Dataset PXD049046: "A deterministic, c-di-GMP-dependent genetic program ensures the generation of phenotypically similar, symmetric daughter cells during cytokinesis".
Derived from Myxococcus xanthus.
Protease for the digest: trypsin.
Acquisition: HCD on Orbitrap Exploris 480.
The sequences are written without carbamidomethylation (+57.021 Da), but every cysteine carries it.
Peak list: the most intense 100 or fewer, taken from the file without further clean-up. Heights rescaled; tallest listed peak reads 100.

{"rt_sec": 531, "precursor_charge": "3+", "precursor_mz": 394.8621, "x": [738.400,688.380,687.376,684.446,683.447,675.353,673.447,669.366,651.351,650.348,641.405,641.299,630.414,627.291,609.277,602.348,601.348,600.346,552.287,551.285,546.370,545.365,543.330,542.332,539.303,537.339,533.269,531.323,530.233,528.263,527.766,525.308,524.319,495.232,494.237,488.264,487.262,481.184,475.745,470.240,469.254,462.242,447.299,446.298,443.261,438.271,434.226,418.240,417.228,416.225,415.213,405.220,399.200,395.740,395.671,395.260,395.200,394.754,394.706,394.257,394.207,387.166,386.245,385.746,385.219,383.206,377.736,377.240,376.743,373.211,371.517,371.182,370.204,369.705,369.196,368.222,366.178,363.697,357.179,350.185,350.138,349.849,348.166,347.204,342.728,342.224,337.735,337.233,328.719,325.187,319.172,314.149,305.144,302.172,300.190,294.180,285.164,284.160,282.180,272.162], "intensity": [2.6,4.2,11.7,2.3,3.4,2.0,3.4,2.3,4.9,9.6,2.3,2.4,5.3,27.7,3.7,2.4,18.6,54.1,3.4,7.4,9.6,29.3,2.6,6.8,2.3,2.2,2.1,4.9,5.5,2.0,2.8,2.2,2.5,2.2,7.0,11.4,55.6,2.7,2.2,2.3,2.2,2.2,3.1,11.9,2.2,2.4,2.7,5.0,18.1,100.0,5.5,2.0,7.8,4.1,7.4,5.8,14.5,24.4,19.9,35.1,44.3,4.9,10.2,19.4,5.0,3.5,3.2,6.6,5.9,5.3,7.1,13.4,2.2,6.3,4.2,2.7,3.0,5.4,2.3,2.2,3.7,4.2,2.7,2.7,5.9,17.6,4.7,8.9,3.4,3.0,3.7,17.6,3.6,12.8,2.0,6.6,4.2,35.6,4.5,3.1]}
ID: APM[Oxidation]EAQGLHGR - 75%; alternatively another sequence or form - 25%
Matched peaks:
  371.182 y10(3+)
  371.517 y10(3+) iso1
  369.705 y7(2+)
  369.196 y3
  434.226 y8(2+)
  738.400 y7
  539.303 y5
  370.204 y7(2+) iso1
Likely also present: TSLAPGSR, charge 2, m/z 394.72; its peaks: b3 302.172, y3 319.172, b4 373.211, y4 416.225, y5 487.262, y6 600.346, y7 687.376